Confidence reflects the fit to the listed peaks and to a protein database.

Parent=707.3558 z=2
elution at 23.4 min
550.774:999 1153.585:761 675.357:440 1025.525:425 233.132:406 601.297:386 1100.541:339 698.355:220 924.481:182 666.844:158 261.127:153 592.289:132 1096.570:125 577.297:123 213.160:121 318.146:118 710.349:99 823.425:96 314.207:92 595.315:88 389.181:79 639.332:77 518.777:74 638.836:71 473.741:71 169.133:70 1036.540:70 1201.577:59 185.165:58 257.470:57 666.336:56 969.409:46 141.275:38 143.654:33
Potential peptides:
1. M(+15.99)IGATTLDEYRK (0.99)
Modified residues: oxidation on M1
Matched intensity: 52%
Bond coverage: 7 of 11
Species: Ferrimicrobium acidiphilum
Peak annotations:
* 233.132 = a2
* 261.127 = b2
* 318.146 = b3
* 389.181 = b4
* 577.297 = y10 2+
* 595.315 = y4
* 675.357 = precursor-CH4SO 2+
* 698.355 = precursor-H2O 2+
* 710.349 = y5
* 823.425 = y6
* 924.481 = y7
* 1025.525 = y8
* 1096.570 = y9
* 1153.585 = y10

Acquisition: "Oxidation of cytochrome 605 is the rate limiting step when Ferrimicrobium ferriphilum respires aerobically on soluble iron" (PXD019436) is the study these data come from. Organism(s): Ferrimicrobium acidiphilum DSM 19497. Sample details: strain: DSM 19497; material: cells. The digest was prepared with trypsin. The spectra come from Orbitrap Fusion, and fragmentation was by HCD.